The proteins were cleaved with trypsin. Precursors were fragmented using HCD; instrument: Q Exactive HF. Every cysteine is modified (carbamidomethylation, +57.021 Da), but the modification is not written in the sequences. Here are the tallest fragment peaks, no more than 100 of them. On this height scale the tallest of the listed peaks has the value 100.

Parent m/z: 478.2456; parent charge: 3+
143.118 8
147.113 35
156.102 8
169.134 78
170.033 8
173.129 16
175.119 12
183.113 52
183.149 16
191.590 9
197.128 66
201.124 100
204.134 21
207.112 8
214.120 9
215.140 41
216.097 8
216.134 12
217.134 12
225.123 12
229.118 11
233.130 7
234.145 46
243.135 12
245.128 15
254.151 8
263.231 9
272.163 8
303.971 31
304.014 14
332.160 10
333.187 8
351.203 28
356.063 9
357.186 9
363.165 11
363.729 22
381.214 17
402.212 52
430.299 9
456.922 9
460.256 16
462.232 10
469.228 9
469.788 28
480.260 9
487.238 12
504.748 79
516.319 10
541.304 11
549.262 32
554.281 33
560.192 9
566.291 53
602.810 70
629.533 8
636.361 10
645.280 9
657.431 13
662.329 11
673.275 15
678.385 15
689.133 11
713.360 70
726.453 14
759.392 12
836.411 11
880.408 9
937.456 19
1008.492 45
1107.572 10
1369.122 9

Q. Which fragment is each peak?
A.
147.11: y1 +K
480.26: y3 +WF
636.36: y4 +R
937.46: y7 +GED
469.23: y7^2+
1008.49: y8 +A
504.75: y8^2+
1107.57: y9 +V
554.28: y9^2+
602.81: y10^2+ +P
402.21: y10^3+
229.12: b2 +EV
201.12: a2

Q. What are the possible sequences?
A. EVPVAGEDRWFK, probability 0.99